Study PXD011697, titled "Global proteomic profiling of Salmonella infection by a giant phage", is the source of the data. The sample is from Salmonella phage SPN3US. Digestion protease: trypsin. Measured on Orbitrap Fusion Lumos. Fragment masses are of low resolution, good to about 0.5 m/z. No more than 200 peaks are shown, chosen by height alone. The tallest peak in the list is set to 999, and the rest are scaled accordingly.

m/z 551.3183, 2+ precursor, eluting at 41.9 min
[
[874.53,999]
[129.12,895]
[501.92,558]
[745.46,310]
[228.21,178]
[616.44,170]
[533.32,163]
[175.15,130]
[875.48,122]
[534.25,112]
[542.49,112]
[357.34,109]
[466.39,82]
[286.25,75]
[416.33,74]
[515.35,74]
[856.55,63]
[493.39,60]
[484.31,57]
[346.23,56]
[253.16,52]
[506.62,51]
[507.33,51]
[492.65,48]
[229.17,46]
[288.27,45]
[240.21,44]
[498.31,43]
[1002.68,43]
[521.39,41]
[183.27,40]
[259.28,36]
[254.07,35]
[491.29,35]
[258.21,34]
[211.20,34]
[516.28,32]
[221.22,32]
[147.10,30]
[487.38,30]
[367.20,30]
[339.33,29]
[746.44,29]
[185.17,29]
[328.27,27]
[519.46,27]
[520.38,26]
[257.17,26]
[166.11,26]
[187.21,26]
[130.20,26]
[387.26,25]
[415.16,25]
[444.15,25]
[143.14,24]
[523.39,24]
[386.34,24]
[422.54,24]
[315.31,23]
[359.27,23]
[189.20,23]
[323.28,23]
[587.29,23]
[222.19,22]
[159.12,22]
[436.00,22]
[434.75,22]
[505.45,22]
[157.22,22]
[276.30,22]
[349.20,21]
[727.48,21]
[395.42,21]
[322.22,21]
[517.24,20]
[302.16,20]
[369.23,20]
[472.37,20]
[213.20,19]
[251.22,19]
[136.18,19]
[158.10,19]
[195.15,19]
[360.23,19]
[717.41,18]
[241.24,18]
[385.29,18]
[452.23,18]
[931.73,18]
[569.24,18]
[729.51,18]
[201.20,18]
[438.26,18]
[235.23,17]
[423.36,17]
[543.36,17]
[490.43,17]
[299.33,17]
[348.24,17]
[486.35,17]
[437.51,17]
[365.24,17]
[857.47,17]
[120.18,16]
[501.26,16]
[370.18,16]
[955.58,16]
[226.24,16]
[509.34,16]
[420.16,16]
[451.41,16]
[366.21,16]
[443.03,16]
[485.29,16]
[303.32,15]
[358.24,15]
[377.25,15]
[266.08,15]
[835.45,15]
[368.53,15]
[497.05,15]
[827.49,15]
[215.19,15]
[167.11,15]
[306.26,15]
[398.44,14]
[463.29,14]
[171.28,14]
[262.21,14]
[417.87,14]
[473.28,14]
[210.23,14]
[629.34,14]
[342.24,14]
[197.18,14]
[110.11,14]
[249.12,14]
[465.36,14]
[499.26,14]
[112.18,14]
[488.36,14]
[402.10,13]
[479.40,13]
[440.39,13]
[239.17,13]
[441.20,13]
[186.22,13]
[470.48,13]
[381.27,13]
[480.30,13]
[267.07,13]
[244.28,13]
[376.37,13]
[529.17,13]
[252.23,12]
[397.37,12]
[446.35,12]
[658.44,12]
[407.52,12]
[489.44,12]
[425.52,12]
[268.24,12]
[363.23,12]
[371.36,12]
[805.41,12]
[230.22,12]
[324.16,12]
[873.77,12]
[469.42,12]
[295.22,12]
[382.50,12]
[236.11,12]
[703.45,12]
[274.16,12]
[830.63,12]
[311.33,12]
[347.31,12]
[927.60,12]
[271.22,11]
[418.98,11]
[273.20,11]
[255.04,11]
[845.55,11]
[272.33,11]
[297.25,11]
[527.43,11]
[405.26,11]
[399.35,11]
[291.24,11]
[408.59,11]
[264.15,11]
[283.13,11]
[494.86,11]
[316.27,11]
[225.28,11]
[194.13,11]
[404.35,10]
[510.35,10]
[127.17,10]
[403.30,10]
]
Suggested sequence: VKEETVQLR [very strong, 99%]
Molecular formula: C47H84N14O16
Calculated mass: 1100.6190 Da
Precursor mass error: +2.8 ppm
Share of listed intensity explained: 42%
Bond coverage: 8 of 8
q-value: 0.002
Order not fixed by the main ion series: none
Fragment ions: 874.53 y7; 501.92 y8^2+; 745.46 y6; 228.21 b2; 616.44 y5; 175.15 y1; 875.48 y7 isotope; 542.49 precursor-18^2+; 357.34 b3; 416.33 y3; 515.35 y4; 856.55 y7-18; 288.27 y2; 498.31 y4-17; 1002.68 y8; 211.20 b2-17; 516.28 y4 isotope; 339.33 b3-18; 746.44 y6 isotope; 587.29 b5; 157.22 y1-18; 727.48 y6-18; 857.47 y7-18 isotope; 358.24 b3 isotope; 499.26 y4-17 isotope